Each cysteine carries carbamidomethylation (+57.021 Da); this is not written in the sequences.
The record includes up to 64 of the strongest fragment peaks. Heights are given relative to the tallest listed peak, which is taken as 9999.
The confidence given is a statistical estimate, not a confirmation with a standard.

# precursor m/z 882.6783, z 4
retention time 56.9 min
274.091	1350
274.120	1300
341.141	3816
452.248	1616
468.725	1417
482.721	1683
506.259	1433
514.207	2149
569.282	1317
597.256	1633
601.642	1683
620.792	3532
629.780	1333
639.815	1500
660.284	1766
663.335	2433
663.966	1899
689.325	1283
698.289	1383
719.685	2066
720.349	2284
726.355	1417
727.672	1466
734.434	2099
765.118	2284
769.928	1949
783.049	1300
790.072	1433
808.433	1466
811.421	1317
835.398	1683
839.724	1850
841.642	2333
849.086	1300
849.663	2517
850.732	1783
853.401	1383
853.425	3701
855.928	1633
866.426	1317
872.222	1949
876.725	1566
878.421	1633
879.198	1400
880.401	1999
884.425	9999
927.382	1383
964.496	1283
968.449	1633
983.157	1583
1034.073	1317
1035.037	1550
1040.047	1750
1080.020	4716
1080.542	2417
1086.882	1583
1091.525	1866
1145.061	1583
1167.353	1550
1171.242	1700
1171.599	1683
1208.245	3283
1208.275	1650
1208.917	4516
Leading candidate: none found
Observed mass: 3526.684 Da

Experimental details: Species listed for the study: Homo sapiens and Sus scrofa domesticus. Conditions of this sample: material: bioengineered gastric mucus (organoid air-liquid interface monolayer); strain: gastric organoid. Digestion: trypsin. The data come from Bruker Daltonics timsTOF series.